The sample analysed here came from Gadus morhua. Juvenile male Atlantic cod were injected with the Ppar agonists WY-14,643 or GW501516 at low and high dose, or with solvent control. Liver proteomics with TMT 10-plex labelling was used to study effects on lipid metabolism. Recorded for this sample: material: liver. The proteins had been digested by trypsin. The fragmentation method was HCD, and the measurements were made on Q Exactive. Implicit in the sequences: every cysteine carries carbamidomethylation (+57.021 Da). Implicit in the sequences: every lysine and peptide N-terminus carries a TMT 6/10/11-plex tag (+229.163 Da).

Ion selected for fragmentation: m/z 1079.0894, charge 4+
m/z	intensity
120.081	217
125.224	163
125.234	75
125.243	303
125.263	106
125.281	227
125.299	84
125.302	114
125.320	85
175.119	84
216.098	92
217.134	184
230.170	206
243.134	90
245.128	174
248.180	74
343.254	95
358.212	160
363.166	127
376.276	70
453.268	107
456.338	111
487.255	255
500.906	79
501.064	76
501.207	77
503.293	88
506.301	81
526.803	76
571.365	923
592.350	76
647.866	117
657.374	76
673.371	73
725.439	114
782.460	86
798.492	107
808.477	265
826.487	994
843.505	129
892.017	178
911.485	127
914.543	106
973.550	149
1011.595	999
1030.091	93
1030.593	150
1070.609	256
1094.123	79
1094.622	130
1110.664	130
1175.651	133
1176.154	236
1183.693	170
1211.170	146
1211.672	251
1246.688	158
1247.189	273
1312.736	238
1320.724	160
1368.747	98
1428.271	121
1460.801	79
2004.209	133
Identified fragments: 175.119 [y1] | 503.293 [y5] | 843.505 [y9] | 914.543 [y10] | 1011.595 [y11] | 506.301 [y11²⁺] | 1110.664 [y12] | 1368.747 [y14] | 892.017 [y16²⁺] | 973.550 [y17²⁺] | 1030.091 [y18²⁺] | 1094.123 [y19²⁺] | 1175.651 [y20²⁺] | 1211.170 [y21²⁺] | 1246.688 [y22²⁺] | 343.254 [b1] | 456.338 [b2] | 571.365 [b3] | 725.439 [b5] | 826.487 [b6] | 1070.609 [b8] | 1183.693 [b9] | 1312.736 [b10] | 808.477 [b6-H2O] | 798.492 [a6] | 216.098 [int. SQ] | 217.134 [int. PF-CO] | 243.134 [int. LE] | 245.128 [int. PF] | 358.212 [int. PFL] | 363.166 [int. FSQ] | 487.255 [int. PFLE] | 673.371 [int. GKEE] | 120.081 [immonium F] | 230.170 [cleaved tag] | 1030.593 [y18²⁺ 13C] | 1094.622 [y19²⁺ 13C] | 1176.154 [y20²⁺ 13C] | 1211.672 [y21²⁺ 13C] | 1247.189 [y22²⁺ 13C]
Top candidate: LLDPGTPFLEFSQFAAYQLYGKEEVPAGGIITGIGR
Confidence: 99%
Modified residues: only the fixed ones | Chemical formula: C196[13C]8H312N44[15N]2O56 | Calculated mass: 4312.3189 Da | Matched intensity: 76% | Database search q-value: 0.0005 | Protein: methylcrotonoyl-CoA carboxylase (mccc2, A0A8C5BVI6) | Observed mass: 4312.328 Da | Residues whose order the peaks leave open: P4-G5, P7-F8, F11-F14, G21-K22, G28-I31, T32-G35